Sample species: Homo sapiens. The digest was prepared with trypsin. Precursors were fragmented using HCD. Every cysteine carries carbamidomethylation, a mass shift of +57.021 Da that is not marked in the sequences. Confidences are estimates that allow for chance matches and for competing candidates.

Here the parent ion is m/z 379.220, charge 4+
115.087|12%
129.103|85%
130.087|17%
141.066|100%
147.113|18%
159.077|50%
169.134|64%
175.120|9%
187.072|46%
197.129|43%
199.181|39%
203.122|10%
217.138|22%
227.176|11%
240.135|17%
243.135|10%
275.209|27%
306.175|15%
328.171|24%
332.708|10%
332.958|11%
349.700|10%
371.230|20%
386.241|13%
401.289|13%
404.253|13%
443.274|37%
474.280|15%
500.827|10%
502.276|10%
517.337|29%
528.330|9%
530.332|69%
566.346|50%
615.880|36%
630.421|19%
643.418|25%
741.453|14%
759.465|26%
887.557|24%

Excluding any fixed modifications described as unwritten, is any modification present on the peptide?
Modifications to report: none.

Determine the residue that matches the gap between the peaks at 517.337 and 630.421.
Gap: 113.084 | Match: leucine or isoleucine (L/I) | Residue mass: 113.084

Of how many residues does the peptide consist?
Length: 13 residues.

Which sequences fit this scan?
{"ADPVMIKEILEKK": "very likely, 90%"}

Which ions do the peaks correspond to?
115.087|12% [n/a]
129.103|85% [y1-H2O+]
130.087|17% [y1-NH3+]
141.066|100% [n/a]
147.113|18% [y1+]
159.077|50% [a2+]
169.134|64% [internal PV-CO]
175.120|9% [n/a]
187.072|46% [b2+]
197.129|43% [internal PV]
199.181|39% [internal IL-CO]
203.122|10% [n/a]
217.138|22% [n/a]
227.176|11% [internal IL]
240.135|17% [n/a]
243.135|10% [internal EI]
275.209|27% [y2+]
306.175|15% [n/a]
328.171|24% [internal PVM]
332.708|10% [y11++++]
332.958|11% [y11++++ M+1]
349.700|10% [n/a]
371.230|20% [y6-H2O++]
386.241|13% [y3-H2O+]
401.289|13% [n/a]
404.253|13% [y3+]
443.274|37% [y11+++]
474.280|15% [n/a]
500.827|10% [y8++]
502.276|10% [n/a]
517.337|29% [y4+]
528.330|9% [n/a]
530.332|69% [n/a]
566.346|50% [y9++]
615.880|36% [y10++]
630.421|19% [y5+]
643.418|25% [n/a]
741.453|14% [y6-H2O+]
759.465|26% [y6+]
887.557|24% [y7+]